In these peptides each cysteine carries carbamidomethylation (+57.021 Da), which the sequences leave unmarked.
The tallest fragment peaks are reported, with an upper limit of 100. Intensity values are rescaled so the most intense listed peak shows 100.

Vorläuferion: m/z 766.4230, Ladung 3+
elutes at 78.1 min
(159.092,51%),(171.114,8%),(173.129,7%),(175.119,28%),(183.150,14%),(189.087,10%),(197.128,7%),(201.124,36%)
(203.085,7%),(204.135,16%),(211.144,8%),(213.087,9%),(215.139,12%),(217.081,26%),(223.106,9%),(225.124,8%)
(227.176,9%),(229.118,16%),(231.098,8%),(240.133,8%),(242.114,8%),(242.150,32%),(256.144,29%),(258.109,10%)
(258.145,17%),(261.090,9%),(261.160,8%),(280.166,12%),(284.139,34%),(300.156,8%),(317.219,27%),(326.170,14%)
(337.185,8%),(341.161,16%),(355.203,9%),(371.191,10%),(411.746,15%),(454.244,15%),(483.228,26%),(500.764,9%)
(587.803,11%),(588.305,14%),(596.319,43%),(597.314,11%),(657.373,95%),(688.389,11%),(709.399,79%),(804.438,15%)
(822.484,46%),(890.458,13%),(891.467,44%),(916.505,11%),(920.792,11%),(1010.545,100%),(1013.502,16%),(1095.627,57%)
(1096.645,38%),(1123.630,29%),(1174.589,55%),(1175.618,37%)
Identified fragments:
| m/z | ion |
|---|---|
| 204.135 | y2+ |
| 317.219 | y3+ |
| 657.373 | y6+ |
| 804.438 | y7+ |
| 891.467 | y8+ |
| 1174.589 | y10+ |
| 587.803 | y10++ |
| 483.228 | b4+ |
| 242.114 | b4++ |
| 596.319 | b5+ |
| 709.399 | b6+ |
| 355.203 | b6++ |
| 822.484 | b7+ |
| 411.746 | b7++ |
| 1010.545 | b9+ |
| 1123.630 | b10+ |
| 171.114 | int GL |
| 183.150 | int LP-CO |
| 201.124 | int DI-CO |
| 211.144 | int LP |
| 213.087 | int PD |
| 227.176 | int II |
| 229.118 | int DI |
| 256.144 | int PW-CO |
| 284.139 | int PW |
| 326.170 | int PDI |
| 341.161 | int PGW |
| 454.244 | int GLPW |
| 159.092 | imm. W |
| 588.305 | y10++ isotope |
Peptide candidates: {"RNPDIILMGLPWSFPGWLGK": "fairly high, 90%"}
Mods: none
Formula: C110H165N27O25S
Cleavages seen: 11 of 19
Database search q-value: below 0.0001
Protein: Galactocerebrosidase (Galc, P54818)
Location: 140-159
Species: Mus musculus
Precursor neutral mass: 2296.247 Da

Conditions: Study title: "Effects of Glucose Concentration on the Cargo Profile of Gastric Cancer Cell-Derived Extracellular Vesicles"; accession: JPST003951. Organism(s): Mus musculus. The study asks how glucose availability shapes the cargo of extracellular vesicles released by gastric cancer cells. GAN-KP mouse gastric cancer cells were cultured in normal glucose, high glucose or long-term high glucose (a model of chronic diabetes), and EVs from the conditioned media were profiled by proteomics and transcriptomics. Sample details: strain: GAN-KP gastric cancer cells; material: extracellular vesicles from conditioned medium. For digestion, trypsin was used. The instrument used was Q Exactive.